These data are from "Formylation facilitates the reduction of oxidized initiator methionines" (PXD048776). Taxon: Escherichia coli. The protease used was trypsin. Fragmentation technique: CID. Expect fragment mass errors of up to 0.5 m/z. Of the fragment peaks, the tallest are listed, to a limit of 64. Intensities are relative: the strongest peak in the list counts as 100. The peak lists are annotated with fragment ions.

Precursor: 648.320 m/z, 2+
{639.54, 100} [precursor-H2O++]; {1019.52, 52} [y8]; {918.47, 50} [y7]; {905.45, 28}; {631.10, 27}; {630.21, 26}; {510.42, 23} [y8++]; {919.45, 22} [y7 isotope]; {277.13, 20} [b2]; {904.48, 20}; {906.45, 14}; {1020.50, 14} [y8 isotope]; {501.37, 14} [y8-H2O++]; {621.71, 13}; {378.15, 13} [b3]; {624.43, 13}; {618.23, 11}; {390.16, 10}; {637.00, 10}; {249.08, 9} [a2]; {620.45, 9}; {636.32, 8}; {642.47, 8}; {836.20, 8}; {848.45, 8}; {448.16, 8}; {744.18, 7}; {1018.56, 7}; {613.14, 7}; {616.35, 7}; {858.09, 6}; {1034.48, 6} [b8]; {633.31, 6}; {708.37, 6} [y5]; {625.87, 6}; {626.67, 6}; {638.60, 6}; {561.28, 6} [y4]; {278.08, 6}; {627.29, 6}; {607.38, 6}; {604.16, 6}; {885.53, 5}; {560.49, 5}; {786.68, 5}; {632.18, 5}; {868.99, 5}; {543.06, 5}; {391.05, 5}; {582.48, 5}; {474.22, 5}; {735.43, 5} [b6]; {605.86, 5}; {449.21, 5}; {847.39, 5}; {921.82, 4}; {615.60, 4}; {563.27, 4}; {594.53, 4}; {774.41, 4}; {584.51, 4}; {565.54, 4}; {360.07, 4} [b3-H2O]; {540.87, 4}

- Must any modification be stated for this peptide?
  Yes, this peptide carries oxidation on M6.

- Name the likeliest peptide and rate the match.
  FETPLM[+15.9949]WIDK
Posterior probability: 0.99

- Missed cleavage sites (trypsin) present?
  Count: 0.

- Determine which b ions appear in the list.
  b2, b3, b6 and b8.

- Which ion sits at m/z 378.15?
  At m/z 378.15 the ion is b3, which denotes the first 3 residues (FET), charge 1+.